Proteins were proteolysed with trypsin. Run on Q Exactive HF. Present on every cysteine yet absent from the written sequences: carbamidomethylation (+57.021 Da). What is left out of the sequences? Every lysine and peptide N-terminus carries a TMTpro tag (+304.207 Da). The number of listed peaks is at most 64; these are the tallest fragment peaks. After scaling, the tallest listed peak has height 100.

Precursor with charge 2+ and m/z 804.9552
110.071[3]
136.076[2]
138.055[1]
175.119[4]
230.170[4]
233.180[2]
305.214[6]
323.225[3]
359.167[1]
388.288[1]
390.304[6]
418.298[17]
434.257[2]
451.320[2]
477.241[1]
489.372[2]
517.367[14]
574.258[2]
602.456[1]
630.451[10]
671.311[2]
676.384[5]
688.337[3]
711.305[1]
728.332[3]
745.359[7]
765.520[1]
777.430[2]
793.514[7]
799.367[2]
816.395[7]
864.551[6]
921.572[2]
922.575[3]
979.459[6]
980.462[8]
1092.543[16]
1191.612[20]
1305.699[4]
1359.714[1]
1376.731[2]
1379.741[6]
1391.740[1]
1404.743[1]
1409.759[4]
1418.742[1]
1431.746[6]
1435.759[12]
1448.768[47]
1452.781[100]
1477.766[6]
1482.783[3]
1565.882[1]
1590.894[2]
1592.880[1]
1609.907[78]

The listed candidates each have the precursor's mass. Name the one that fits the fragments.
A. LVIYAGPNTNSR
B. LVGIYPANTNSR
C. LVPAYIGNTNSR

A
The number of matched b and y ions is 14 for A, 6 for B and 6 for C.

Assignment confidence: 0.99
Peak labels: immonium Y (136.076) | y1+ (175.119) | cleaved tag (305.214) | y3-NH3+ (359.167) | a1+ (390.304) | b1+ (418.298) | y4+ (477.241) | a2+ (489.372) | b2+ (517.367) | y5-NH3+ (574.258) | a3+ (602.456) | b3+ (630.451) | y6-NH3+ (671.311) | y6+ (688.337) | y7-NH3+ (728.332) | y7+ (745.359) | a4+ (765.520) | b4+ (793.514) | y8-NH3+ (799.367) | y8+ (816.395) | b5+ (864.551) | b6+ (921.572) | b6+ 13C (922.575) | y9+ (979.459) | y10+ (1092.543) | y11+ (1191.612)